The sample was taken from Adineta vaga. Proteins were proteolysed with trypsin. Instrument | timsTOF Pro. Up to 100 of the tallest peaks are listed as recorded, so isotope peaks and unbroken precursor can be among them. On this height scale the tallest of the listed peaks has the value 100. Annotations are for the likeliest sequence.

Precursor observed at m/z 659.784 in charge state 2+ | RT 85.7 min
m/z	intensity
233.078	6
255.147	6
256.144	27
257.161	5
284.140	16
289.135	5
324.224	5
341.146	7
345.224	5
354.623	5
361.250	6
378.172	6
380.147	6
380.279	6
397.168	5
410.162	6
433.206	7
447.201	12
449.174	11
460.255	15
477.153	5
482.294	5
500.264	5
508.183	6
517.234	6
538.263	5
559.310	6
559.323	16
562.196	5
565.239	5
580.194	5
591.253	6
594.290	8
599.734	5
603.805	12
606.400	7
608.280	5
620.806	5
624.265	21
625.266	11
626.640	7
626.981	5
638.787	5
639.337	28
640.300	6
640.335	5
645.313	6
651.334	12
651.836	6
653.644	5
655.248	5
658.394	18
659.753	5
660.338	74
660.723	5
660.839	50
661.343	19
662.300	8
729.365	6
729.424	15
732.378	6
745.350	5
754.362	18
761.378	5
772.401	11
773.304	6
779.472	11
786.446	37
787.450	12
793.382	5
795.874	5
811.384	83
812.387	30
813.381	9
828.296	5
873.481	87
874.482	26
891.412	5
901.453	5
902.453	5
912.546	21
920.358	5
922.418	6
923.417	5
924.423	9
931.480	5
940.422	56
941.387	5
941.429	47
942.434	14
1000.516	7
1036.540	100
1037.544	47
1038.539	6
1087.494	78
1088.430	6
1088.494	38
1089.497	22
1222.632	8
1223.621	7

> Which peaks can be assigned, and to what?
y3 = 361.250, y5 = 639.337, y6 = 754.362, y7 = 811.384, y8 = 940.422, y9 = 1087.494, y10^2 = 624.265, b4 = 508.183, y7-18 = 793.382, y8-18 = 922.418, internal YDT = 380.147, y5 iso1 = 640.335, y7 iso1 = 812.387, y8-18 iso1 = 923.417, y8 iso1 = 941.429, y8 iso2 = 942.434, y9 iso1 = 1088.494, y9 iso2 = 1089.497

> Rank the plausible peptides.
1) AC[+57.0215]FEGDYDTIK (very strong, 99%)

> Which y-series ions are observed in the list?
y3, y5, y6, y7, y8, y9 and y10.

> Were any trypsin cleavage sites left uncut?
Missed cleavages: none.